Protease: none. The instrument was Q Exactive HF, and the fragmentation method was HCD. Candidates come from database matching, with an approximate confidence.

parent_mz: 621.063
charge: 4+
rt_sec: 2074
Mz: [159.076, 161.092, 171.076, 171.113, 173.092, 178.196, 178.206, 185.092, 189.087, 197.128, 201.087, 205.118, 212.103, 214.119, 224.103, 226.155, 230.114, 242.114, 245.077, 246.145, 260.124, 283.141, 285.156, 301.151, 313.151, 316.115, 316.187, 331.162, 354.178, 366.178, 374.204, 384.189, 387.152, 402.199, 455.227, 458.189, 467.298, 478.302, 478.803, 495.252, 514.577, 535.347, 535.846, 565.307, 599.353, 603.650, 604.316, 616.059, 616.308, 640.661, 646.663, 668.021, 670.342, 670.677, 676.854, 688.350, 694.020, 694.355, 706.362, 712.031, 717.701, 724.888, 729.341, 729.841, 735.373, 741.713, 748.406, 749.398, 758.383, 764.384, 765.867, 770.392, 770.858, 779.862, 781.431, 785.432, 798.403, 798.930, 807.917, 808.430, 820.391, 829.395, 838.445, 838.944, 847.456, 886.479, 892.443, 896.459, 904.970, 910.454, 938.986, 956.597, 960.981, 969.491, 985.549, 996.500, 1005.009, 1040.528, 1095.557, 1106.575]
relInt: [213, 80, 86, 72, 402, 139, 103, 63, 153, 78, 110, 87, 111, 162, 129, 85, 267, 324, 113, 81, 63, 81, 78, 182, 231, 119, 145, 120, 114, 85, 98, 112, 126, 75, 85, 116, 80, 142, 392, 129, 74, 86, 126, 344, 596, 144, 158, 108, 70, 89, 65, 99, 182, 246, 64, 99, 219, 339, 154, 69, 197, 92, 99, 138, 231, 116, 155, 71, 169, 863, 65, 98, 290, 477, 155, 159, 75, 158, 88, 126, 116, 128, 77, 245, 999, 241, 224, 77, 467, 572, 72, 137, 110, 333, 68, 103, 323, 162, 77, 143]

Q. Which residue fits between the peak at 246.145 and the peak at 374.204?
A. They sit 128.059 apart, and that matches glutamine (Q) (residue mass 128.059).

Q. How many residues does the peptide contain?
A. Length: 24 residues.

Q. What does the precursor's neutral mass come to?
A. 2480.223 Da, found by subtracting 1.00728 from the m/z and multiplying the difference by 4.

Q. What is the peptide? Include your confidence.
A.
* ATSAAAAEDPTSSKAHVTWPKQLN	99%

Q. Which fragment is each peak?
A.
m/z 246.145: y2 +LN
m/z 374.204: y3 +Q
m/z 599.353: y5 +PK
m/z 785.432: y6 +W
m/z 886.479: y7 +T
m/z 985.549: y8 +V
m/z 748.406: y13(2+)
m/z 798.930: y14(2+) +T
m/z 847.456: y15(2+) +P
m/z 565.307: y15(3+)
m/z 904.970: y16(2+) +D
m/z 603.650: y16(3+)
m/z 969.491: y17(2+) +E
m/z 646.663: y17(3+)
m/z 1005.009: y18(2+) +A
m/z 670.342: y18(3+)
m/z 1040.528: y19(2+) +A
m/z 694.020: y19(3+)
m/z 717.701: y20(3+) +A
m/z 770.392: y22(3+) +SA
m/z 173.092: b2 +AT
m/z 260.124: b3 +S
m/z 331.162: b4 +A
m/z 402.199: b5 +A
m/z 838.445: y15-18(2+)
m/z 838.944: y15-17(2+)
m/z 896.459: y16-17(2+)
m/z 960.981: y17-17(2+)
m/z 996.500: y18-17(2+)
m/z 242.114: b3-18
m/z 313.151: b4-18
m/z 384.189: b5-18
m/z 455.227: b6-18
m/z 159.076: internal SA
m/z 161.092: internal TS-28
m/z 171.076: internal TS-18
m/z 189.087: internal TS
m/z 201.087: internal AE
m/z 212.103: internal SAA-18
m/z 214.119: internal AAA
m/z 226.155: internal PK
m/z 230.114: internal SAA
m/z 245.077: internal ED
m/z 285.156: internal AAAA
m/z 301.151: internal SAAA
m/z 316.115: internal AED
m/z 387.152: internal AAED
m/z 467.298: internal PKQL
m/z 670.677: y18(3+) iso1
m/z 694.355: y19(3+) iso1